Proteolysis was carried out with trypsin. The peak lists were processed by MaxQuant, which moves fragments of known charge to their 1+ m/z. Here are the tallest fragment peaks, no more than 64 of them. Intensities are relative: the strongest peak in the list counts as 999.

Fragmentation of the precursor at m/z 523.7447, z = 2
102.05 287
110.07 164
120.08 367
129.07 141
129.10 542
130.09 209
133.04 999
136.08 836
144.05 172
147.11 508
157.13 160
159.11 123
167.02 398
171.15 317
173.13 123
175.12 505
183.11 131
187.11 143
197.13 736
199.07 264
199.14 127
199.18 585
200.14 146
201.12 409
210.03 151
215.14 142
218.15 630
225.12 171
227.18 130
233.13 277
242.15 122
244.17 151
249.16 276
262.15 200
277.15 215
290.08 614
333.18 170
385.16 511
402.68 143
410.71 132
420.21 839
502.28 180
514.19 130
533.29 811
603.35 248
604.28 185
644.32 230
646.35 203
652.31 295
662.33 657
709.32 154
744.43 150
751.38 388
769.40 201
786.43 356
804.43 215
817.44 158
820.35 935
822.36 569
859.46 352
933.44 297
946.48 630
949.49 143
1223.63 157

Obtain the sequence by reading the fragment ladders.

The precursor appears at m/z 523.7447 with charge 2+; its neutral mass is 1045.475 Da.

y series, C-terminal residue first, counted from water plus a proton (19.018):
y1 147.11: +128.09 = K
y2 218.15: +71.04 = A
y3 333.18: +115.03 = D
y4 420.21: +87.03 = S
y5 533.29: +113.08 = L/I
y6 662.33: +129.04 = E
y7 822.36: +160.03 = C(+57.02)
From the last y ion up to MH+: 224.12 = a stretch of undetermined residues

b series, N-terminal residue first, counted from a proton (1.007):
b ion 225.12: +224.11 = a stretch of undetermined residues
b ion 385.16: +160.04 = C(+57.02)
b ion 514.19: +129.03 = E

Result: [224.11]C(cam)ELSDAK, incomplete where a mass is shown. Mass does not tell L from I, so L stands for either.

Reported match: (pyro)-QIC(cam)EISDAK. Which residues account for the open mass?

224.11 Da is (pyro)-QI, whose residues add up to 224.116.
Calculated mass 1045.475 Da; observed 1045.475 Da.

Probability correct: 99%
Identified fragments: {"y1+": 147.11, "y2+": 218.15, "y3+": 333.18, "y4+": 420.21, "y5+": 533.29, "y6+": 662.33, "y7+": 822.36, "b2+": 225.12, "b3+": 385.16, "b4+": 514.19, "y1-H2O+": 129.10, "y1-NH3+": 130.09, "y2-H2O+": 200.14, "y2-NH3+": 201.12, "y6-H2O+": 644.32, "y7-H2O++": 402.68, "a2+": 197.13, "immonium E": 102.05, "immonium C(cam)": 133.04}